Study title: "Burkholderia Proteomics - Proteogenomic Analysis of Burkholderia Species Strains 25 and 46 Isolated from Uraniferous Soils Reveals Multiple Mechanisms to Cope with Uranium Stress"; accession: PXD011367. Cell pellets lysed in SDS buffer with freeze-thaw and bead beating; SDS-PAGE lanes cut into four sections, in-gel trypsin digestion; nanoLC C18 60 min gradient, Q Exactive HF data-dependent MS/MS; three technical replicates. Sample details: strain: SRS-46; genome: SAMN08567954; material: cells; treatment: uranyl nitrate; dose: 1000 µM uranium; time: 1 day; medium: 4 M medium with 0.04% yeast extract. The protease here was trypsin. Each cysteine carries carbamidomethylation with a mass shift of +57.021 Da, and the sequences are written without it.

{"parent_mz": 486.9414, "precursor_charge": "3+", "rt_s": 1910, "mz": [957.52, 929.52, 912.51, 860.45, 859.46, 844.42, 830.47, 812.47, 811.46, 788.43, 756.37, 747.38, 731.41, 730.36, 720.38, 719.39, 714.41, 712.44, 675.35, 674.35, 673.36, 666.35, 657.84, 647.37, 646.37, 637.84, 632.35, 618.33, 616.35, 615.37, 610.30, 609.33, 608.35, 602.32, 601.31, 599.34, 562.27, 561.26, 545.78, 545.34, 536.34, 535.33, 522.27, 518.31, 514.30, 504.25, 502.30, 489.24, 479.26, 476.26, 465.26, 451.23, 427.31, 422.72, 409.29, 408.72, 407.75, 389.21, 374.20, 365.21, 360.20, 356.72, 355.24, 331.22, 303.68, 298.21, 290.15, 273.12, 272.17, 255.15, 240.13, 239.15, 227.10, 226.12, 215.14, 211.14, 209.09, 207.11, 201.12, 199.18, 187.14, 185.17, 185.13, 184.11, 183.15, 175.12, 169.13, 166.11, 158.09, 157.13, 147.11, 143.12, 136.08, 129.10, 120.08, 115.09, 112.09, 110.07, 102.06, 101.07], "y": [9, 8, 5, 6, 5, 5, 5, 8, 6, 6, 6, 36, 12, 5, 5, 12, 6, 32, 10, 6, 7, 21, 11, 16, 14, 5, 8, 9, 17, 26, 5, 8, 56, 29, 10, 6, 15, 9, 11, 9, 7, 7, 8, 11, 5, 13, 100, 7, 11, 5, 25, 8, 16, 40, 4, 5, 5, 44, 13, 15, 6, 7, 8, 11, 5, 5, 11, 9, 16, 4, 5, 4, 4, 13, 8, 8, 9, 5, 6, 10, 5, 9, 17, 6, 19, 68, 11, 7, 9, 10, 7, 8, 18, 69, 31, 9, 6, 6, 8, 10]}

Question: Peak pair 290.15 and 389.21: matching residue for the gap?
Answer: Peak-to-peak difference 99.06; matches valine (V), residue mass 99.07.

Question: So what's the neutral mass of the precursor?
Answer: 1457.802 Da, i.e. (m/z − 1.00728) × 3.

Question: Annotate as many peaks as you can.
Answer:
- 175.12: y1 +R
- 290.15: y2 +D
- 389.21: y3 +V
- 502.30: y4 +L
- 712.44: y6 +PI
- 356.72: y6 2+
- 608.35: y10 2+
- 747.38: b6
- 374.20: b6 2+
- 422.72: b7 2+ +P
- 957.52: b8 +I
- 479.26: b8 2+
- 158.09: y1-NH3
- 273.12: y2-NH3
- 599.34: y10-H2O 2+
- 226.12: b2-H2O
- 227.10: b2-NH3
- 601.31: b5-NH3
- 730.36: b6-NH3
- 719.39: a6
- 929.52: a8
- 183.15: internal PI-CO
- 211.14: internal PI
- 102.06: Imm-E
- 112.09: Imm-R-NH3
- 120.08: Imm-F

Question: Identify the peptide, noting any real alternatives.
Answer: DKFRAEPILVDR
Match confidence: 98%
Likely interfering peptide: RVVYQPVTIEPR [z=3] - y2 272.17, b3 355.24, y4 514.30, b4 518.31, b5 646.37, y6 714.41